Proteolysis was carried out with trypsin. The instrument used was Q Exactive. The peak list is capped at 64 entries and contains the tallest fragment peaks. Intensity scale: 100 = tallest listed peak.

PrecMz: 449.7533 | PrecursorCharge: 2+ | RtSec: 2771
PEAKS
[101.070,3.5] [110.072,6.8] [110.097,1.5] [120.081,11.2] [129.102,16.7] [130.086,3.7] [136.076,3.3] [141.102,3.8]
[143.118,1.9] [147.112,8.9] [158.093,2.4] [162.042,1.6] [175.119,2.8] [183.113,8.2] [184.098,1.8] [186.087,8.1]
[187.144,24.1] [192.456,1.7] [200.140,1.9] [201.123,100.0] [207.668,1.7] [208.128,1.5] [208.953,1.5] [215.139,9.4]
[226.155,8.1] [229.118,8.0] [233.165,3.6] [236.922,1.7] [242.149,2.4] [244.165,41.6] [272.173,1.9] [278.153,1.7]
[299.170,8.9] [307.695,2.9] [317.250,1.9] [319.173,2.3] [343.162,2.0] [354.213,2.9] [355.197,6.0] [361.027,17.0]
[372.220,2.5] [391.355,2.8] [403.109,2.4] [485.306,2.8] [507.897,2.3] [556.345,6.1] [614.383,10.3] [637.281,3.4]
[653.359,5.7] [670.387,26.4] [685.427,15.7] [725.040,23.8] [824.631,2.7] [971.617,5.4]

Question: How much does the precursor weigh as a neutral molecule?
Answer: Computed: 897.492 Da. Method: (m/z − 1.00728) × 2.

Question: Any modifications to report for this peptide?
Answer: Modifications to report: none.

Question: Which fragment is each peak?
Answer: y1 (147.112), y2 (244.165), y3 (372.220), y4 (485.306), y5 (556.345), y6 (670.387), b2 (229.118), b3 (343.162), y1-H2O (129.102), y1-NH3 (130.086), y2-H2O (226.155), y3-H2O (354.213), y3-NH3 (355.197), y6-NH3 (653.359), a2 (201.123), int. NA-CO (158.093), int. NA (186.087), int. LQ (242.149), int. LNA (299.170), Q immonium (101.070)

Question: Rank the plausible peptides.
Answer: DLNALQPK
Probability: 0.99

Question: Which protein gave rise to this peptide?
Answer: Dynein heavy chain at 62B (Dhc62B, Q7KVA7), residues 2545 to 2552.

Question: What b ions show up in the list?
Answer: b2 and b3.

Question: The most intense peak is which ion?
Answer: m/z 201.123 = a2; the first 2 residues (DL), charge 1+, minus CO.